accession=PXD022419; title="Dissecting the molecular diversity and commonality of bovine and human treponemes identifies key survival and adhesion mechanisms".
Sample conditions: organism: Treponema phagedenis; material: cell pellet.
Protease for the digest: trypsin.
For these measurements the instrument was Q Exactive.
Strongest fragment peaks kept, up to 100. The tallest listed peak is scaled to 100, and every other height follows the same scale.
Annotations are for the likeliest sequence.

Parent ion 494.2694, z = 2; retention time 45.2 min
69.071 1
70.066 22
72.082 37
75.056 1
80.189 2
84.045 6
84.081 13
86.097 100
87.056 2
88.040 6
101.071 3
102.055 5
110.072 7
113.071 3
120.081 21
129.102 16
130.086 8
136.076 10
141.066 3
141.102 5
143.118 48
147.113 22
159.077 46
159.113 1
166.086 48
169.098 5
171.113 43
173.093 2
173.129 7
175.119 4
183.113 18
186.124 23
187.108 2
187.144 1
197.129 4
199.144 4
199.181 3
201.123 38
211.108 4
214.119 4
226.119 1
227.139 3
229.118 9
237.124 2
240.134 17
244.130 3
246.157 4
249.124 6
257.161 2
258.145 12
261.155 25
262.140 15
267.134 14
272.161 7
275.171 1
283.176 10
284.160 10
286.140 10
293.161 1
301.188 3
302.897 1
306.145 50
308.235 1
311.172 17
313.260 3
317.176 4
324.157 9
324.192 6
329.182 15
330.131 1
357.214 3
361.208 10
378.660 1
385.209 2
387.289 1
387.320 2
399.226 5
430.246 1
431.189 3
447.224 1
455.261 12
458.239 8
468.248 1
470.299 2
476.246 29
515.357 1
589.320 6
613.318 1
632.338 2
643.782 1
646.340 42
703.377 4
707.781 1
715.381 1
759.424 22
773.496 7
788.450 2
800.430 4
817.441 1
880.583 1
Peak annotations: 147.11: y1 +K, 262.14: y2 +D, 361.21: y3 +V, 589.32: y5 +ID, 646.34: y6 +G, 759.42: y7 +L, 229.12: b2 +EV, 399.23: b4 +LG, 129.10: y1-H2O, 130.09: y1-NH3, 244.13: y2-H2O, 211.11: b2-H2O, 324.19: b3-H2O, 102.06: a1, 201.12: a2, 286.14: GID internal, 330.13: DVD internal, 385.21: GIDV internal, 72.08: imm. V, 84.05: imm. E-H2O, 84.08: imm. K-NH3, 86.10: imm. L/I, 88.04: imm. D
Shortlist:
1. EVLGIDVDK - 90%
Chemical formula: C43H74N10O16 | Monoisotopic mass: 986.5284 Da | Cleavages seen: 6 of 8 | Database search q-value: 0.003 | Protein match: Aminohydrolase SsnA (ssnA, A0A0B7GW06) | Measured neutral mass: 986.524 Da